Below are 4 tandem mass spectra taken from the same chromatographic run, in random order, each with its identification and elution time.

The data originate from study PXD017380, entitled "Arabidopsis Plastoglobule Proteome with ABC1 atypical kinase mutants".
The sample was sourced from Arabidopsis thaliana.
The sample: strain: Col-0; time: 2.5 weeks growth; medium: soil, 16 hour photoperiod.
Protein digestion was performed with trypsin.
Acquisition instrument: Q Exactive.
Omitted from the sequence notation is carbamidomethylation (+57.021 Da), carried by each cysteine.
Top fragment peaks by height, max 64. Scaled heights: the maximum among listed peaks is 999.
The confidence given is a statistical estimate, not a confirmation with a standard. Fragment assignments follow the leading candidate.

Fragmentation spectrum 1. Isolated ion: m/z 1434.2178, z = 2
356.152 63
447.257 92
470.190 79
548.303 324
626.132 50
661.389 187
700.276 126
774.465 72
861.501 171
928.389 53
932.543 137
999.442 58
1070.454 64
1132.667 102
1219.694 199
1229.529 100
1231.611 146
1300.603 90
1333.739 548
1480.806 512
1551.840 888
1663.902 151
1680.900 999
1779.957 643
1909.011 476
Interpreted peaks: 447.26 (y4); 470.19 (int. PEEN); 548.30 (y5); 661.39 (y6); 700.28 (int. PEENTE); 774.47 (y7); 861.50 (y8); 932.54 (y9); 1132.67 (y11); 1219.69 (y12); 1231.61 (y23-NH3++); 1333.74 (y13); 1480.81 (y14); 1551.84 (y15); 1680.90 (y16); 1779.96 (y17); 1909.01 (y18)
Proposed peptide: LSTSPEENTEVEAFNSSLASLITSVNK
P(correct): 99%
RT: 47.4 min

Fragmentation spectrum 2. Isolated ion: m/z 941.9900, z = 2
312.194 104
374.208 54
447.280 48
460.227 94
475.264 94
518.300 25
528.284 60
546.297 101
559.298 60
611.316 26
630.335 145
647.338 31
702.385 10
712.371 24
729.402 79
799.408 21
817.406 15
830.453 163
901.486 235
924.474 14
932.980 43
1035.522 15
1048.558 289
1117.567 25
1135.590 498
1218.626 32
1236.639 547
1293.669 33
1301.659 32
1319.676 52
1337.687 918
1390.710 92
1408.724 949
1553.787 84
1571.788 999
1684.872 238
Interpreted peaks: 312.19 (b3); 374.21 (int. PIY); 460.23 (y4); 518.30 (a5); 528.28 (b5-H2O); 546.30 (b5); 559.30 (y5); 630.34 (y6); 647.34 (b6); 712.37 (y7-NH3); 729.40 (y7); 817.41 (b8-H2O); 830.45 (y8); 901.49 (y9); 932.98 (prec-H2O++); 1035.52 (b10-H2O); 1048.56 (y10); 1135.59 (y11); 1218.63 (y12-H2O); 1236.64 (y12); 1319.68 (y13-H2O); 1337.69 (y13); 1390.71 (y14-H2O); 1408.72 (y14); 1553.79 (y15-H2O); 1571.79 (y15); 1684.87 (y16)
Proposed peptide: TPIYATTSFATVAVGNNR
P(correct): 99%
RT: 36.7 min

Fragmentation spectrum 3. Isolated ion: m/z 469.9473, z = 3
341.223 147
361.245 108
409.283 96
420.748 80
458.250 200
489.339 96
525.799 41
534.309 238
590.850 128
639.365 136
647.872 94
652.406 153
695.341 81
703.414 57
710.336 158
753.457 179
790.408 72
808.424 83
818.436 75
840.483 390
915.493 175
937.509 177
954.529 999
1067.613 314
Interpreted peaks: 341.22 (b3); 361.25 (y3); 420.75 (y7++); 489.34 (y4); 525.80 (y9-NH3++); 534.31 (y9++); 590.85 (y10++); 639.37 (y11-NH3++); 647.87 (y11++); 652.41 (y5); 753.46 (y6); 840.48 (y7); 937.51 (y8-NH3); 954.53 (y8); 1067.61 (y9)
Proposed peptide: LNLINSTYKTLK
P(correct): 99%
RT: 32.2 min

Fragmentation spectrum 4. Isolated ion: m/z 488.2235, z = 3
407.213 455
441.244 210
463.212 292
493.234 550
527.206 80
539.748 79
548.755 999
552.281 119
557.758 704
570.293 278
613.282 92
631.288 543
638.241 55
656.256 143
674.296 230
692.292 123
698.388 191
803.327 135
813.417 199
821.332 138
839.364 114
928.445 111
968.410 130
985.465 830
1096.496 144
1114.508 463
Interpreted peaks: 407.21 (y6++); 493.23 (y8++); 548.76 (y9-H2O++); 552.28 (y4-H2O); 557.76 (y9++); 570.29 (y4); 631.29 (y10++); 698.39 (y5); 813.42 (y6); 928.45 (y7); 985.47 (y8); 1096.50 (y9-H2O); 1114.51 (y9)
Proposed peptide: GGSFEGDDKEFFK
P(correct): 99%
RT: 31.4 min